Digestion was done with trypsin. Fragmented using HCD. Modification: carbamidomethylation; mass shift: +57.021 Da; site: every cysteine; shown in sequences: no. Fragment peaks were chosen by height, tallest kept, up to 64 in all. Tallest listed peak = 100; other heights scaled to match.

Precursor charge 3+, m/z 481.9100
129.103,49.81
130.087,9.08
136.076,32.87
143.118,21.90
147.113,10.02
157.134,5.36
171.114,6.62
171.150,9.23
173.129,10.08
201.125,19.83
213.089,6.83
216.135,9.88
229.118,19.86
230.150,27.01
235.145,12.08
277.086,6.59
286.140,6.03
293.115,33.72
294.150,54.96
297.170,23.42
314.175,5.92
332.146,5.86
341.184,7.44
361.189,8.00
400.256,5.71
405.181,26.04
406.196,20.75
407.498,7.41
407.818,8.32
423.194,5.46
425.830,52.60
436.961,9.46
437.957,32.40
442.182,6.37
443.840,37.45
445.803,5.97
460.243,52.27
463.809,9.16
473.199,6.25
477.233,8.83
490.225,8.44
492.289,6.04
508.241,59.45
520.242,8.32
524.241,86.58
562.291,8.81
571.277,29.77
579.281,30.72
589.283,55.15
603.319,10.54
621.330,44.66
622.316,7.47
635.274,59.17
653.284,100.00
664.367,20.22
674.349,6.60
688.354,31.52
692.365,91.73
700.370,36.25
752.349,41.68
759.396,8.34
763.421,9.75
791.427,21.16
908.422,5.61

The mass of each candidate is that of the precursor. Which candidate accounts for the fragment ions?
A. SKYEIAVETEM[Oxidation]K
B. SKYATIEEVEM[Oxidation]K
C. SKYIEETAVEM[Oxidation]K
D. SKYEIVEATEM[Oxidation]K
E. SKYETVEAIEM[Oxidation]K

Choose A, SKYEIAVETEM[Oxidation]K. In terms of matched b and y ions, the counts are 11 for A, 5 for B, 6 for C, 7 for D and 6 for E.

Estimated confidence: very strong
What each peak is: y1-H2O (129.103), y1-NH3 (130.087), immonium Y (136.076), internal AV-CO (143.118), y1 (147.113), internal AV (171.114), internal VE-CO (201.125), b2 (216.135), internal VE (229.118), y2-CH4SO (230.150), internal EM[Oxidation] (277.086), internal YE (293.115), y2 (294.150), internal EIA (314.175), b3-H2O (361.189), y3-H2O (405.181), internal YEI (406.196), y3 (423.194), y4-CH4SO (460.243), internal YEIA (477.233), b4-H2O (490.225), b4 (508.241), y4 (524.241), y5-CH4SO (589.283), b5-H2O (603.319), b5 (621.330), y5-H2O (635.274), y5 (653.284), a6 (664.367), b6-H2O (674.349), y6-CH4SO (688.354), b6 (692.365), y6 (752.349), y7-CH4SO (759.396), b7 (791.427)